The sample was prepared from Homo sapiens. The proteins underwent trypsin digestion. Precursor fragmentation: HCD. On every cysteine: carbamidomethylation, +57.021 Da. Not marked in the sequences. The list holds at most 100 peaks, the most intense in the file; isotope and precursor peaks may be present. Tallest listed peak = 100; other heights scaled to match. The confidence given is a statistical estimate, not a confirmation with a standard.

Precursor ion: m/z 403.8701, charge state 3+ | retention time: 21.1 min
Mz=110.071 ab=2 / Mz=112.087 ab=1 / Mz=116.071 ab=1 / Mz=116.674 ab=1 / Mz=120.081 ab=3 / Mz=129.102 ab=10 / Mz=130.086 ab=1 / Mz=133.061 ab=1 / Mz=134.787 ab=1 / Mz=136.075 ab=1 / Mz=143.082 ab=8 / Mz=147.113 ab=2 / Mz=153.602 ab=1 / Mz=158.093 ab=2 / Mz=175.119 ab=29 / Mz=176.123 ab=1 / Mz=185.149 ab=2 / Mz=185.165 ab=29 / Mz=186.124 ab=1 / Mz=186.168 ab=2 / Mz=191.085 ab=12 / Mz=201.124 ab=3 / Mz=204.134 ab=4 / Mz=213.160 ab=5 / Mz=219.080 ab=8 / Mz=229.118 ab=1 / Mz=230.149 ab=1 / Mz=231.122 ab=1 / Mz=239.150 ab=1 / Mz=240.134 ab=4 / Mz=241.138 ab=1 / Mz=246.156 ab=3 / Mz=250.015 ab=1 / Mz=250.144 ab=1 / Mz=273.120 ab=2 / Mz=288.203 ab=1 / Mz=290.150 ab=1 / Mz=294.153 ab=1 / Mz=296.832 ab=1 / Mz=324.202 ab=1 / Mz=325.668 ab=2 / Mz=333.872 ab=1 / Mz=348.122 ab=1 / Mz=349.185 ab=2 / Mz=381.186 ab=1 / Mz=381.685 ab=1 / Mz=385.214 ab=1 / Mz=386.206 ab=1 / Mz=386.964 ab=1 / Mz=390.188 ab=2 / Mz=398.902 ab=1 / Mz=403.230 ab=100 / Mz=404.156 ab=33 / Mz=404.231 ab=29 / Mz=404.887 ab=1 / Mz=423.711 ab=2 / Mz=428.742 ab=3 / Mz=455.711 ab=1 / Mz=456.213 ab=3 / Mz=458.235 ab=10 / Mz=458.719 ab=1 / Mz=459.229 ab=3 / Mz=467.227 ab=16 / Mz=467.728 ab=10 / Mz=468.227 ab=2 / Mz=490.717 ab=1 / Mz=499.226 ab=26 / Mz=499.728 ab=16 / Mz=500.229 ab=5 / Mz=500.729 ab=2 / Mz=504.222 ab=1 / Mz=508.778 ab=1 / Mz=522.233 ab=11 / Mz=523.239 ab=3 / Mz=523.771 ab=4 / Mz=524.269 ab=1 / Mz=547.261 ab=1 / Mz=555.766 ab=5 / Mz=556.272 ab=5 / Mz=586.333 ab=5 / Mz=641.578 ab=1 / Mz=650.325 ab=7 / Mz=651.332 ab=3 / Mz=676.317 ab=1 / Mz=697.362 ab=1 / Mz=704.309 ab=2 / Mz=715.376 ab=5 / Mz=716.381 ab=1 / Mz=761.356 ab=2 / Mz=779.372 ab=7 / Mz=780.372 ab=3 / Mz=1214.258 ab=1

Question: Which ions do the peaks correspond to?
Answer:
ion	m/z
y1 +K	147.11
y2 +M(ox)	294.15
y5 +GGN	522.23
y6 +K	650.33
y6^2	325.67
y7 +E	779.37
y7^2	390.19
y8^2 +M	455.71
y9^2 +S	499.23
y10^2 +I	555.77
b2 +VI	213.16
y1-18	129.10
y1-17	130.09
y2-64	230.15
y5-64	458.24
y6-64	586.33
y7-64	715.38
y7-18	761.36
y7-18^2	381.19
y8-64^2	423.71
y9-64^2	467.23
y9-17^2	490.72
y10-64^2	523.77
y10-17^2	547.26
a2	185.17
internal-SME	348.12
a2 M+1	186.17
y7-18^2 M+1	381.69
y9-64^2 M+1	467.73
y9-64^2 M+2	468.23
y9^2 M+1	499.73
y9^2 M+2	500.23
y9^2 M+3	500.73
y5 M+1	523.24
y10-64^2 M+1	524.27
y10^2 M+1	556.27
y6 M+1	651.33
y7-64 M+1	716.38
y7 M+1	780.37

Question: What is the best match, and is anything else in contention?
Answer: VISMEKGGNM(ox)K
Posterior probability: 99%

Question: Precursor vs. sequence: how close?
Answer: Compared with the calculated m/z (403.8704), the error amounts to -0.7 ppm.

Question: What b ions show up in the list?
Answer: b2.

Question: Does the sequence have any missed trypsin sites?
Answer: 1, after K6.

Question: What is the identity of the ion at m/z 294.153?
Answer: The peak at m/z 294.153 is y2: the last 2 residues (MK), charge 1+.